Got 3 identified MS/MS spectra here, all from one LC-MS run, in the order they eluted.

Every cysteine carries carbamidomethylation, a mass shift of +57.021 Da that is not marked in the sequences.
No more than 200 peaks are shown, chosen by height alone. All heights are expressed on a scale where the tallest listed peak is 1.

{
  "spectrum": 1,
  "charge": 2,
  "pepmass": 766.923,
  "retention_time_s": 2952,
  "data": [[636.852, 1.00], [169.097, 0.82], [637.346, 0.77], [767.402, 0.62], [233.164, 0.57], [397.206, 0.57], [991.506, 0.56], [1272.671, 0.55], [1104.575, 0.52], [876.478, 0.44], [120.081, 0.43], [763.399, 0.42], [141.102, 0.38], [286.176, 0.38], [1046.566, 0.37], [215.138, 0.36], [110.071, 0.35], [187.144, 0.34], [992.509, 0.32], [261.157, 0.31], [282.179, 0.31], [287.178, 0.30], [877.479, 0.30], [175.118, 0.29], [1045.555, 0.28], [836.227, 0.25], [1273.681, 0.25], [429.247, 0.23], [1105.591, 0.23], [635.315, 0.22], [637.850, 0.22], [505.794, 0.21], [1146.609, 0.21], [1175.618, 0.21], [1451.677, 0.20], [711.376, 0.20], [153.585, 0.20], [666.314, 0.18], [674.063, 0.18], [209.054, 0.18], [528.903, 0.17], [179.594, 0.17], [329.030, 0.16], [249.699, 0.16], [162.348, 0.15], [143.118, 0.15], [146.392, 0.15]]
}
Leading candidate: IFPAIDISQSGTRK
Match probability: 90%
Next best: none
Formula: C68H113N19O21
Share of listed intensity explained: 44%
Matched peaks:
  120.081 immonium F
  233.164 a_2
  261.157 b_2
  282.179 int PAI
  397.206 int PAID
  429.247 b_4
  636.852 y_12^2
  763.399 y_7
  876.478 y_8
  877.479 y_8 isotope
  991.506 y_9
  992.509 y_9 isotope
  1104.575 y_10
  1175.618 y_11
  1272.671 y_12
  1273.681 y_12 isotope

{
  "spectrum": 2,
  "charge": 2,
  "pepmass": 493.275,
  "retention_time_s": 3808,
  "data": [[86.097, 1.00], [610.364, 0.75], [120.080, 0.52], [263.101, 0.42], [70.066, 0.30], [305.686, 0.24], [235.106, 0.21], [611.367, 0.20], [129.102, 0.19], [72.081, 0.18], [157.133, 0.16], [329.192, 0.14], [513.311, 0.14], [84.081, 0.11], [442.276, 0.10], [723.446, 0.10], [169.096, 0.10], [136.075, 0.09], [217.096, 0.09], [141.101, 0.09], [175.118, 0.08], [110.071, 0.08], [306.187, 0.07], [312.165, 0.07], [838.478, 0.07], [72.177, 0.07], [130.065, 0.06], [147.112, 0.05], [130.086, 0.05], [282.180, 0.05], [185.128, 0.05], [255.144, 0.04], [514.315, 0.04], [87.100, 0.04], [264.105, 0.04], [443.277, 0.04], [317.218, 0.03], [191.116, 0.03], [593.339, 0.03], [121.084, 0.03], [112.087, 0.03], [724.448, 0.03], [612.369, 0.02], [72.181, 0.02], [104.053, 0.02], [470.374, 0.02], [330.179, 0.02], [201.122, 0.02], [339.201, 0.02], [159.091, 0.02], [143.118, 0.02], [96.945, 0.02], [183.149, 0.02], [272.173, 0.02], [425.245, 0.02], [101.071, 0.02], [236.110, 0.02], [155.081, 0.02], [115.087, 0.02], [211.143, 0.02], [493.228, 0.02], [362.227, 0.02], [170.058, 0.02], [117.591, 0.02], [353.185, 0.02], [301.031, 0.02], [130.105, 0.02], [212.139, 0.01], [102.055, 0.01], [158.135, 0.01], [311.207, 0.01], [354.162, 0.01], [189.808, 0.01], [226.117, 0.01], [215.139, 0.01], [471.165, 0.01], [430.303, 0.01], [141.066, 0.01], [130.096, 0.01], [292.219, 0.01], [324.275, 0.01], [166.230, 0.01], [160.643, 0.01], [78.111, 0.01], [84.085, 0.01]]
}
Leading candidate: FDLPAIGPR
Match probability: 99%
Next best: none
Formula: C46H72N12O12
Share of listed intensity explained: 77%
Matched peaks:
  70.066 immonium P
  86.097 immonium L/I
  87.100 immonium L/I isotope
  112.087 immonium R-NH3
  120.080 immonium F
  121.084 immonium F isotope
  141.101 int PA-CO
  155.081 int GP
  157.133 int AI-CO
  158.135 int AI-CO isotope
  169.096 int PA
  175.118 y_1
  183.149 int LP-CO
  185.128 int AI
  211.143 int LP
  235.106 a_2
  236.110 a_2 isotope
  255.144 y_2-NH3
  263.101 b_2
  264.105 b_2 isotope
  272.173 y_2
  282.180 int LPA
  305.686 y_6^2
  306.187 y_6^2 isotope
  312.165 y_3-NH3
  329.192 y_3
  339.201 int PAIG
  362.227 y_7^2
  425.245 y_4-NH3
  442.276 y_4
  443.277 y_4 isotope
  513.311 y_5
  514.315 y_5 isotope
  593.339 y_6-NH3
  610.364 y_6
  611.367 y_6 isotope
  612.369 y_6 2nd isotope
  723.446 y_7
  724.448 y_7 isotope
  838.478 y_8

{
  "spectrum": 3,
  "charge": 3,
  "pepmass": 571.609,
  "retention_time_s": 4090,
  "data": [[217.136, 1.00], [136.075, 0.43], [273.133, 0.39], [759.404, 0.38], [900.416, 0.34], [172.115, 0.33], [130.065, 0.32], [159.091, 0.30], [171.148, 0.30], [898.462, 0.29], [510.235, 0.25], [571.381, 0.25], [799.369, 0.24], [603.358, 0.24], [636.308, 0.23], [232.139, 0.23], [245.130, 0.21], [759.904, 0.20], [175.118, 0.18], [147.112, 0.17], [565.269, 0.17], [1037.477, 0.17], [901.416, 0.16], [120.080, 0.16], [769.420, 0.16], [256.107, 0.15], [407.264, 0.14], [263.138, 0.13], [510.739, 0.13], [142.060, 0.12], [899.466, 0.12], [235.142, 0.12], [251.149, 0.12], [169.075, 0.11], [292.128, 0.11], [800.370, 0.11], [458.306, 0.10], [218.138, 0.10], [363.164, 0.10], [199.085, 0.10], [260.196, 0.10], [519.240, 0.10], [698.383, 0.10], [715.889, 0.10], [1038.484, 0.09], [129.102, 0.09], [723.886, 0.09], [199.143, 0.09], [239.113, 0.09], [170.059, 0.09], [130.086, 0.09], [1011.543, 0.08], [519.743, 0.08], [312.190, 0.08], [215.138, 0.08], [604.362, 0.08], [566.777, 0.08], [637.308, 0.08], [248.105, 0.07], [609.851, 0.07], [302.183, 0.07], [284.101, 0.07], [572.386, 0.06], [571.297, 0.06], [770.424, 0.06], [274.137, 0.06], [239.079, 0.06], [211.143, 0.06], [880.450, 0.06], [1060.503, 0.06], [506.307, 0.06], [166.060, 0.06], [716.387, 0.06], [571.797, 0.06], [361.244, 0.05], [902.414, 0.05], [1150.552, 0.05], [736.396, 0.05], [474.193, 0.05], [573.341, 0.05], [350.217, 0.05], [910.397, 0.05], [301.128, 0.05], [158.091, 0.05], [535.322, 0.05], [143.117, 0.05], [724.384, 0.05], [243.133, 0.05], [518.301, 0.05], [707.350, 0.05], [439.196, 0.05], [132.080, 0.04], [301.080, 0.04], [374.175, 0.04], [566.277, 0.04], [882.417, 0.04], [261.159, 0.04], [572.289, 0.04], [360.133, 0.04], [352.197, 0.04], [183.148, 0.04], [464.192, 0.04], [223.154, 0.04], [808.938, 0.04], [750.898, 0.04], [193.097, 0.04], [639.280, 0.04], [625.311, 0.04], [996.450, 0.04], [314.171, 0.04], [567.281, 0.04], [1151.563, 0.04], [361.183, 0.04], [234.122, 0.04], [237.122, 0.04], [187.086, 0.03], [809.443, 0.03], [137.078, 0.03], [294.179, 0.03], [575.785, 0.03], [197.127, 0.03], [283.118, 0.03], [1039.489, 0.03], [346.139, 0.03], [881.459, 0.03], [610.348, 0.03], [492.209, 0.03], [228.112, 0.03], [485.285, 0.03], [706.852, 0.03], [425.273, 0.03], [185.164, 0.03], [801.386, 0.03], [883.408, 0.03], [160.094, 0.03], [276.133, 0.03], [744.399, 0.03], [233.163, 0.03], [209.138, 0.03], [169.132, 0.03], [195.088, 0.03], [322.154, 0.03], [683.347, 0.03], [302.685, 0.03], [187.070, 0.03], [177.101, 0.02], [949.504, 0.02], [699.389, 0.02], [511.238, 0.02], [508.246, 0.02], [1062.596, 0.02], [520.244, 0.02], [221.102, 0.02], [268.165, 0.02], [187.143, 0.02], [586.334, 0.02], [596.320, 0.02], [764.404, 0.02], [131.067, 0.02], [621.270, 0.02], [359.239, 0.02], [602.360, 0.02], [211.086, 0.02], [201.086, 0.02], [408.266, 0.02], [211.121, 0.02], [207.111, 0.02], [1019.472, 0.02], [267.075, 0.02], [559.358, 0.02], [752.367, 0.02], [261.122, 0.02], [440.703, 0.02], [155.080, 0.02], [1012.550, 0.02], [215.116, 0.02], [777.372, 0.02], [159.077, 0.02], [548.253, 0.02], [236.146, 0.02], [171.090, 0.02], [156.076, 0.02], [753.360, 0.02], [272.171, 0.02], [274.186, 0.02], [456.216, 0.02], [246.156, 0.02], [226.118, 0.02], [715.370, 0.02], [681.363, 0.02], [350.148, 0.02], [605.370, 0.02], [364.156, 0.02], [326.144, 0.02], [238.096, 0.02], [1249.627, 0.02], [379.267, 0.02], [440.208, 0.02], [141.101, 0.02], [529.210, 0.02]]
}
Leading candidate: NWYVIHTYAGFEGR
Match probability: 99%
Next best: none
Formula: C81H109N21O21
Share of listed intensity explained: 34%
Matched peaks:
  120.080 immonium F
  136.075 immonium Y
  137.078 immonium Y isotope
  158.091 y_1-NH3
  159.091 immonium W
  160.094 immonium W isotope
  175.118 y_1
  215.116 y_2-NH3
  232.139 y_2
  273.133 a_2
  274.137 a_2 isotope
  276.133 int AGF
  283.118 b_2-H2O
  284.101 b_2-NH3
  292.128 int YAG
  301.128 b_2
  350.217 int VIH
  352.197 int IHT
  361.183 y_3
  439.196 int YAGF
  464.192 b_3
  508.246 y_4
  510.235 y_9-H2O^2
  510.739 y_9-H2O^2 isotope
  511.238 y_9-H2O^2 2nd isotope
  519.240 y_9^2
  519.743 y_9^2 isotope
  520.244 y_9^2 2nd isotope
  565.269 y_5
  566.277 y_5 isotope
  566.777 y_10-H2O^2
  567.281 y_10-H2O^2 isotope
  575.785 y_10^2
  625.311 y_11^2
  636.308 y_6
  637.308 y_6 isotope
  706.852 y_12^2
  707.350 y_12^2 isotope
  799.369 y_7
  800.370 y_7 isotope
  882.417 y_8-H2O
  900.416 y_8
  901.416 y_8 isotope
  902.414 y_8 2nd isotope
  1019.472 y_9-H2O
  1037.477 y_9
  1038.484 y_9 isotope
  1039.489 y_9 2nd isotope
  1150.552 y_10
  1151.563 y_10 isotope
  1249.627 y_11

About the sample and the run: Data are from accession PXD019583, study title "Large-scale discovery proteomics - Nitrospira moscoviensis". Organism: Nitrospira moscoviensis. Sample conditions: run type: fraction series; strain: M-1; genome: NZ_CP011801.1; material: cells; medium: NOB mineral salts medium with nitrite; setting: membrane bioreactor, steady state; extract: soluble protein fraction, high pH reversed-phase fractionated; fraction: high pH fraction 6. Protease for the digest: trypsin. Which instrument? Q Exactive.